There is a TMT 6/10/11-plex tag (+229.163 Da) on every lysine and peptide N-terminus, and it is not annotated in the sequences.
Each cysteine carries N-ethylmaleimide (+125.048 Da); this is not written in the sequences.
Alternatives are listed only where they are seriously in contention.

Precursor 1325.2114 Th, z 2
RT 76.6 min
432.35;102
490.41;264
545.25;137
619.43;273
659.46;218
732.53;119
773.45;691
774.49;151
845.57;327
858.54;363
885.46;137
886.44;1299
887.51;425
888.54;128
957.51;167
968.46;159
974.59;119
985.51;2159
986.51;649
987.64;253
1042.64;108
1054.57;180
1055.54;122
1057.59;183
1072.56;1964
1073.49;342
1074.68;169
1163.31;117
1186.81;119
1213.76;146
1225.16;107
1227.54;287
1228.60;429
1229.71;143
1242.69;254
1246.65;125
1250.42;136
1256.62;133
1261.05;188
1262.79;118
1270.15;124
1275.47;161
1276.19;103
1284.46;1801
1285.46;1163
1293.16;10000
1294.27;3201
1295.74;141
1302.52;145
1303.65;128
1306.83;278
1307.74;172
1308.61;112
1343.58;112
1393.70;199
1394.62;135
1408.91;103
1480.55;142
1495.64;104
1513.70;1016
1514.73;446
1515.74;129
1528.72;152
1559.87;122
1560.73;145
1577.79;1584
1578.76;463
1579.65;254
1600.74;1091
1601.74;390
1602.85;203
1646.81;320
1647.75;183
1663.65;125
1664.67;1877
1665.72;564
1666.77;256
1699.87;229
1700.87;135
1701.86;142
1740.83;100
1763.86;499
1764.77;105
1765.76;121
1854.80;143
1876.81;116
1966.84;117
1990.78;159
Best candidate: AMLNNLVSPSSGQM(+15.99)ELLENK (almost certain)
Modifications: oxidation on M14
Bond coverage: 9 of 19
Observed mass: 2648.408 Da
Order taken from the database: A1-N4, P9-S11, G12-E15, N19-K20
Fragment annotation: 490.41 y2; 619.43 y3; 659.46 b4; 773.45 b5; 774.49 b5 M+1; 845.57 y5; 858.54 a6; 886.44 b6; 887.51 b6 M+1; 985.51 b7; 986.51 b7 M+1; 1072.56 b8; 1073.49 b8 M+1; 1228.60 a10; 1306.83 y9; 1307.74 y9 M+1; 1577.79 y12; 1578.76 y12 M+1; 1646.81 y13-18; 1664.67 y13; 1665.72 y13 M+1; 1763.86 y14; 1764.77 y14 M+1

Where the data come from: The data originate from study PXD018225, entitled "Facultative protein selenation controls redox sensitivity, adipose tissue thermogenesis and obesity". Organism: Mus musculus. Protein digestion was performed with trypsin. Precursors were fragmented using CID; instrument: LTQ Orbitrap Velos. Fragment m/z values are accurate only to about 0.5.